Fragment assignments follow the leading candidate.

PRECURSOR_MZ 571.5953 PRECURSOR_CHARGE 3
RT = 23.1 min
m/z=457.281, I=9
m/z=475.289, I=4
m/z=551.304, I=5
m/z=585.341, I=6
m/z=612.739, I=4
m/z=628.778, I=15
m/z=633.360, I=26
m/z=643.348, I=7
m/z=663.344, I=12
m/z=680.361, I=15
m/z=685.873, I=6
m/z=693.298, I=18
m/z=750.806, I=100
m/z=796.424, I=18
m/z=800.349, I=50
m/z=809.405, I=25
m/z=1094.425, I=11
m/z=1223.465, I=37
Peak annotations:
| m/z | ion |
|---|---|
| 628.778 | y9^2 |
| 693.298 | y10^2 +E |
| 750.806 | y11^2 +D |
| 800.349 | y12^2 +V |
Top candidate: LVDEC[Carbamidomethyl]REQFEEMK
Match confidence: probable, 90%
PTMs: carbamidomethylation on C5 | Theoretical neutral mass: 1711.7546 Da | Measured neutral mass: 1711.764 Da

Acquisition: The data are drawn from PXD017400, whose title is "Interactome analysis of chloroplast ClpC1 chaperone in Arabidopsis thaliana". Derived from Arabidopsis thaliana. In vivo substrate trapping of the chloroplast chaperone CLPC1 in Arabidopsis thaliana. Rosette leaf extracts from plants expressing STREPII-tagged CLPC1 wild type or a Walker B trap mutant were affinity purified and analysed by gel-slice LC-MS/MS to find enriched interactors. Recorded for this sample: material: rosette leaf, StrepTactin affinity eluate. The protease here was trypsin. The peptides were measured on Q Exactive.